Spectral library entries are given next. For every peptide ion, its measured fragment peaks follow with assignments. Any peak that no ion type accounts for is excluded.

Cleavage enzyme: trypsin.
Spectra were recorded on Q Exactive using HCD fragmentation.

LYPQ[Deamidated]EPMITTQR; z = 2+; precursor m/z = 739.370
136.075 -> 0.311 immonium Y
175.118 -> 0.143 y1
249.158 -> 0.345 a2
277.153 -> 0.093 b2
356.143 -> 0.601 PQ[Deamidated]E internal
404.225 -> 0.057 y3
423.726 -> 0.092 y7++
505.271 -> 0.200 y4
592.295 -> 0.081 y10-H2O++
601.294 -> 0.961 y10++
618.356 -> 0.063 y5
682.825 -> 0.085 y11++
749.399 -> 0.062 y6
846.445 -> 1.000 y7
975.487 -> 0.324 y8
1104.528 -> 0.139 y9
1201.582 -> 0.416 y10
Estimated probability: 99%

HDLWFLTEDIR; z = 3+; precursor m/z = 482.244
102.055 -> 0.074 immonium E
110.071 -> 0.398 immonium H
120.080 -> 0.764 immonium F
158.092 -> 0.033 y1-NH3
159.091 -> 0.125 immonium W
175.118 -> 0.344 y1
197.128 -> 0.078 LT-H2O internal
201.122 -> 0.124 DL-CO internal
215.138 -> 0.031 LT internal
229.117 -> 0.032 DL internal
253.092 -> 0.211 b2
276.631 -> 0.054 b4++
288.201 -> 1.000 y2
346.119 -> 0.027 TED internal
348.166 -> 0.132 b3-H2O
366.175 -> 0.228 b3
403.228 -> 0.184 y3
476.239 -> 0.084 p-H2O+++
524.260 -> 0.115 a4
532.268 -> 0.334 y4
552.254 -> 0.338 b4
633.317 -> 0.865 y5
671.330 -> 0.134 a5
681.313 -> 0.027 b5-H2O
699.320 -> 0.567 b5
728.390 -> 0.133 y6-H2O
746.400 -> 0.277 y6
812.397 -> 0.055 b6
875.455 -> 0.029 y7-H2O
Estimated probability: 99%

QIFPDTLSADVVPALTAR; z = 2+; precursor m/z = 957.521
173.091 -> 0.132 TA internal
175.118 -> 0.369 y1
185.128 -> 0.129 AL internal
197.128 -> 0.161 VP internal
201.122 -> 0.132 LS internal
213.086 -> 0.147 PD internal
214.154 -> 0.487 a2
224.138 -> 0.120 b2-H2O
242.149 -> 0.721 b2
296.122 -> 0.176 PDT-H2O internal
314.133 -> 0.264 PDT internal
347.203 -> 0.165 y3
371.206 -> 0.217 b3-H2O
389.217 -> 0.372 b3
427.216 -> 0.094 PDTL internal
628.376 -> 0.869 y6
685.315 -> 0.132 b6-NH3
727.445 -> 0.288 y7
754.414 -> 0.117 y15-H2O++
763.414 -> 0.276 y15++
826.519 -> 0.254 y8
836.946 -> 0.511 y16++
941.544 -> 0.299 y9
948.512 -> 0.470 p-H2O++
1012.578 -> 0.359 y10
1099.607 -> 0.956 y11
1212.694 -> 0.285 y12
1313.746 -> 0.191 y13
1428.761 -> 0.124 y14
1525.816 -> 1.000 y15
1672.893 -> 0.199 y16
Estimated probability: 99%

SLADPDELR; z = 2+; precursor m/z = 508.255
84.044 -> 0.046 immonium E-H2O
86.097 -> 0.360 immonium L/I
102.055 -> 0.035 immonium E
157.133 -> 0.033 LA-CO internal
159.076 -> 0.015 AD-CO internal
173.128 -> 1.000 a2
175.118 -> 0.146 y1
185.128 -> 0.033 LA internal
187.070 -> 0.026 AD internal
201.122 -> 0.442 b2
272.160 -> 0.067 b3
288.201 -> 0.080 y2
315.164 -> 0.136 y5++
387.186 -> 0.034 b4
417.243 -> 0.057 y3
532.268 -> 0.096 y4
629.322 -> 0.674 y5
744.347 -> 0.120 y6
815.384 -> 0.340 y7
Estimated probability: 99%